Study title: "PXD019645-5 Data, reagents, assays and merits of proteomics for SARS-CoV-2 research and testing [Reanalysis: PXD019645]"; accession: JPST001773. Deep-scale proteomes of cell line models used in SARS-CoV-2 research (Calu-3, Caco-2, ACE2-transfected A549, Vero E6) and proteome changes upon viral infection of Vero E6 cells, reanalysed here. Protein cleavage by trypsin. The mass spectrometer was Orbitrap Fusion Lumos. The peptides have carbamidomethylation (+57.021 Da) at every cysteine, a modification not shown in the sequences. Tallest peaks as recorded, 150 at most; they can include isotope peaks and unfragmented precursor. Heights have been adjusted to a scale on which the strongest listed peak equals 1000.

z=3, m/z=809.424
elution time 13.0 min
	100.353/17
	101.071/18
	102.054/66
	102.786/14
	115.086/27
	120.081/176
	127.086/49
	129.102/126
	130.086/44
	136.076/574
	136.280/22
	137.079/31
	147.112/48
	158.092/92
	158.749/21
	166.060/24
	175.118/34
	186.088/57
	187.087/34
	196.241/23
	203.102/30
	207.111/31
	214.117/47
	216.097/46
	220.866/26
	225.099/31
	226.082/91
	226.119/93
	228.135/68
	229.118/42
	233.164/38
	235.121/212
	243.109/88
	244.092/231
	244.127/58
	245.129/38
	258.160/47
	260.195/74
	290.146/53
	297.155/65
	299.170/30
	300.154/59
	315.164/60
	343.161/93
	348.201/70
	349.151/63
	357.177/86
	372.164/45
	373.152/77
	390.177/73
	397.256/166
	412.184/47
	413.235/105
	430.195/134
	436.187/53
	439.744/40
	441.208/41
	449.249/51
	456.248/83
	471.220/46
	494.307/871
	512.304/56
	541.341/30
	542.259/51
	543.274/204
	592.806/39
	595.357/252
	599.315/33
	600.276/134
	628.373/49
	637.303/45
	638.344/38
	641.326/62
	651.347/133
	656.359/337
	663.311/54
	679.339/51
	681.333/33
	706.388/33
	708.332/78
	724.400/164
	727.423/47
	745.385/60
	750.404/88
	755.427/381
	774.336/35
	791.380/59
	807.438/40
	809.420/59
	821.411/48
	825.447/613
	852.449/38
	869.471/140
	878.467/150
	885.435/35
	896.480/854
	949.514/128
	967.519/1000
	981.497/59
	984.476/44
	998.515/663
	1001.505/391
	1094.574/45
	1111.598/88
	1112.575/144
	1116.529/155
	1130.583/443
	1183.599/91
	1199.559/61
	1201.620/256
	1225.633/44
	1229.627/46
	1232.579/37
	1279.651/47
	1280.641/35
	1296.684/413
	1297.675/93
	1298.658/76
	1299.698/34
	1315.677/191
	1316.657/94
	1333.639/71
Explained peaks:
  102.054 imm. E
  129.102 y1-H2O
  130.086 y1-NH3
  136.076 imm. Y
  137.079 imm. Y M+1
  147.112 y1
  158.092 int NA-CO
  186.088 int NA
  214.117 int VN
  216.097 int NE-CO
  226.082 int NE-H2O
  226.119 b2-H2O
  228.135 int IN
  229.118 int DL
  235.121 int PH
  244.092 int NE
  244.127 b2
  260.195 y2
  297.155 b3-H2O
  299.170 int INA
  300.154 int ADL
  315.164 b3
  343.161 int VNE
  348.201 int PHL
  349.151 int NAY
  357.177 int NEI
  397.256 y3
  412.184 b4-H2O
  430.195 b4
  439.744 y8-H2O++
  449.249 int TPHL
  456.248 int LVNE
  471.220 int NEIN
  494.307 y4
  543.274 b5
  592.806 y11-NH3++
  595.357 y5
  638.344 b6-H2O
  656.359 b6
  706.388 y6-H2O
  724.400 y6
  755.427 b7
  807.438 y7-H2O
  809.420 precursor+++
  825.447 y7
  852.449 b8-NH3
  869.471 b8
  878.467 y8-H2O
  896.480 y8
  949.514 y9-H2O
  967.519 y9
  981.497 b9-NH3
  998.515 b9
  1094.574 b10-NH3
  1111.598 b10
  1112.575 y10-H2O
  1130.583 y10
  1183.599 y11-H2O
  1201.620 y11
  1225.633 b11
  1279.651 b12-NH3
  1296.684 b12
  1315.677 y12
Rank 1: DKADLLVNEINAYAATETPHLK
Probability: 99%
Formula: C107H172N28O36 | Calculated mass: 2425.2489 Da | Matched intensity: 75% | Bond coverage: 20 of 21 | Measured neutral mass: 2425.250 Da | Residues the ladder does not order: D1-K2